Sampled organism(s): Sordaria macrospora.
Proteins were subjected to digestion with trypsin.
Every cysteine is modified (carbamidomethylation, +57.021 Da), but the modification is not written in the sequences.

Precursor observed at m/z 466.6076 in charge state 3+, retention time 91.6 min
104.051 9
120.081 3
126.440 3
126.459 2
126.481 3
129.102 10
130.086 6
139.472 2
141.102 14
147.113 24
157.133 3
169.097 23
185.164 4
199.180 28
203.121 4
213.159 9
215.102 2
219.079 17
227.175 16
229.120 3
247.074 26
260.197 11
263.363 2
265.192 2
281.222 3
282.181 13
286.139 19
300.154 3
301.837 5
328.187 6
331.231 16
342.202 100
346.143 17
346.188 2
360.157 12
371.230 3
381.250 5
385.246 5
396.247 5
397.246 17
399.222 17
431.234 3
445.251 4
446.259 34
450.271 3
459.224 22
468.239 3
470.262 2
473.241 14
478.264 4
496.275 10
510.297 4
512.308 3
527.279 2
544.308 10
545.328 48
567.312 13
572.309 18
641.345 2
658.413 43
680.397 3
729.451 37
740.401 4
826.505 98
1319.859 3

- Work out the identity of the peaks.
  147.113  y1 +K
260.197  y2 +I
331.231  y3 +A
446.259  y4 +D
545.328  y5 +V
658.413  y6 +L
729.451  y7 +A
826.505  y8 +P
227.175  b2 +LL
342.202  b3 +D
473.241  b4 +M
572.309  b5 +V
740.401  b7 +PA
129.102  y1-18
130.086  y1-17
199.180  a2
445.251  a4
141.102  internal PA-28
169.097  internal PA
185.164  internal LV-28
213.159  internal LV
215.102  internal VD
219.079  internal DM-28
229.120  internal LD
247.074  internal DM
282.181  internal PAL
286.139  internal VDA
300.154  internal DAI
328.187  internal LVD
346.143  internal DMV
360.157  internal LDM
381.250  internal VPAL
399.222  internal ALVD
459.224  internal LDMV
496.275  internal PALVD
567.312  internal PALVDA
104.051  M immonium

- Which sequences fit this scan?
  LLDMVPALVDAIK [0.99]

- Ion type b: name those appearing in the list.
  b2, b3, b4, b5 and b7.

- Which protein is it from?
  Ankyrin repeat protein nuc-2 (SMACR_06722, A0A8S8ZSB0), residues 999 to 1011.